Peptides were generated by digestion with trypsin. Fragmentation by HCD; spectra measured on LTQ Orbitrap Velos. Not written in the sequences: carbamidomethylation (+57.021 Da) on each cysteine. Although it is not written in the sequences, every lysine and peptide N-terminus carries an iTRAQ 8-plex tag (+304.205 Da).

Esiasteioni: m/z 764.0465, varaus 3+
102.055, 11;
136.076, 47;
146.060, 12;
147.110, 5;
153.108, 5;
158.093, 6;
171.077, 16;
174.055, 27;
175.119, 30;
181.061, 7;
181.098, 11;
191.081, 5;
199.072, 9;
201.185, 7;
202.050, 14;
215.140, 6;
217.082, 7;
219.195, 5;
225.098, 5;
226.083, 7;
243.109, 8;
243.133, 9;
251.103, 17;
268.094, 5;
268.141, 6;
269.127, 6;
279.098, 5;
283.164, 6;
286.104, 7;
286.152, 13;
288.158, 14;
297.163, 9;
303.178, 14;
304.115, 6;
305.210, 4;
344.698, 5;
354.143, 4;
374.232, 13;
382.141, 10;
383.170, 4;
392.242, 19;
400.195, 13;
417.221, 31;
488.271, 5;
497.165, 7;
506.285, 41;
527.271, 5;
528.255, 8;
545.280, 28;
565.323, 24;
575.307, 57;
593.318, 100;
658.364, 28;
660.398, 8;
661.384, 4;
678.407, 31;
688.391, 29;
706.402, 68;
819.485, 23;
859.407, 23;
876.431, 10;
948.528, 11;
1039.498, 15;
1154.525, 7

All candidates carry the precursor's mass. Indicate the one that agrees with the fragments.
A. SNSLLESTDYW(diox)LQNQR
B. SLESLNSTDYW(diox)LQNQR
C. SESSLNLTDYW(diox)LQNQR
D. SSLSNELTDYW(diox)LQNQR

Option A: SNSLLESTDYW(diox)LQNQR.

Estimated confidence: very likely, 90%
Fragment matches: 175.119 y1+, 303.178 y2+, 417.221 y3+, 545.280 y4+, 658.364 y5+, 876.431 y6+, 1039.498 y7+, 1154.525 y8+, 392.242 b1+, 506.285 b2+, 593.318 b3+, 706.402 b4+, 819.485 b5+, 948.528 b6+, 158.093 y1-NH3+, 286.152 y2-NH3+, 400.195 y3-NH3+, 527.271 y4-H2O+, 528.255 y4-NH3+, 859.407 y6-NH3+, 488.271 b2-H2O+, 575.307 b3-H2O+, 688.391 b4-H2O+, 565.323 a3+, 678.407 a4+, 199.072 internal ES-H2O, 215.140 internal LE-CO, 217.082 internal ES, 243.109 internal QN, 243.133 internal LE, 251.103 internal DY-CO, 279.098 internal DY, 286.104 internal STD-H2O, 304.115 internal STD, 354.143 internal YW(diox)-CO, 382.141 internal YW(diox), 497.165 internal DYW(diox), 102.055 imm. E, 136.076 imm. Y, 305.210 intact tag